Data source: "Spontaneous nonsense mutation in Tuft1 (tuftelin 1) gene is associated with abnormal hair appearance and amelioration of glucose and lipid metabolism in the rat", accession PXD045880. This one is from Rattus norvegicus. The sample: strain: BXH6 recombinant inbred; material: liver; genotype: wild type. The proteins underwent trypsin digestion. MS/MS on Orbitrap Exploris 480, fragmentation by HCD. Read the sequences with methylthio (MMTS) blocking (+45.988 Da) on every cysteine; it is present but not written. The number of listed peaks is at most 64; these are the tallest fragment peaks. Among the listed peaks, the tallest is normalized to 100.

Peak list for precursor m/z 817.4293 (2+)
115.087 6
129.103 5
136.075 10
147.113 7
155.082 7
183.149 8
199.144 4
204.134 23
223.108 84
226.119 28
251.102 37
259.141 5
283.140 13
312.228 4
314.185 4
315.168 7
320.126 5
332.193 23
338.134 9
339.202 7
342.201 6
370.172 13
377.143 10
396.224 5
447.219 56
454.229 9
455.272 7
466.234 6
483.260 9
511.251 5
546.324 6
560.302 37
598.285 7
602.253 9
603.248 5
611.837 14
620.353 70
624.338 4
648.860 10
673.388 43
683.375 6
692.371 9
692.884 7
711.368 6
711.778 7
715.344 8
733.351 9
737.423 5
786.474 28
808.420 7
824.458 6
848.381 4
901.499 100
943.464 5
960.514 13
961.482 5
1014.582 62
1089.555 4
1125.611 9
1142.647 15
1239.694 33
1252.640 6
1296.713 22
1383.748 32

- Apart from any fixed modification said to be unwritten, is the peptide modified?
  The answer is no.

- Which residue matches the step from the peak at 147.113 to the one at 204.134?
  A gap of 57.021 fits glycine (G), residue mass 57.021.

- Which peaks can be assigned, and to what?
  147.113: y1
204.134: y2
332.193: y3
447.219: y4
560.302: y5
673.388: y6
786.474: y7
901.499: y8
1014.582: y9
1142.647: y10
1239.694: y11
620.353: y11^2
1296.713: y12
648.860: y12^2
1383.748: y13
692.371: y13^2
251.102: b2
338.134: b3
733.351: b7
848.381: b8
129.103: y1-H2O
315.168: y3-NH3
1125.611: y10-NH3
611.837: y11-NH3^2
683.375: y13-H2O^2
320.126: b3-H2O
377.143: b4-H2O
602.253: b6-H2O
715.344: b7-H2O
223.108: a2
808.420: prec-H2O^2
155.082: internal-GP
226.119: internal-PQ
283.140: internal-GPQ
339.202: internal-PQI
342.201: internal-IDI
370.172: internal-SGPQ
396.224: internal-GPQI
454.229: internal-PQID
136.075: immonium Y

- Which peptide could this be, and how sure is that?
  SYSGPQIDILIDQGK - 0.99

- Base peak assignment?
  m/z 901.499 represents y8, namely the last 8 residues (DILIDQGK), charge 1+.

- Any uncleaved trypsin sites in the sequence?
  No site was missed.

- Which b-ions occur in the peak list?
  b2, b3, b7 and b8.

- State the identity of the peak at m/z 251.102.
  What appears at m/z 251.102 is b2, namely the first 2 residues (SY), charge 1+.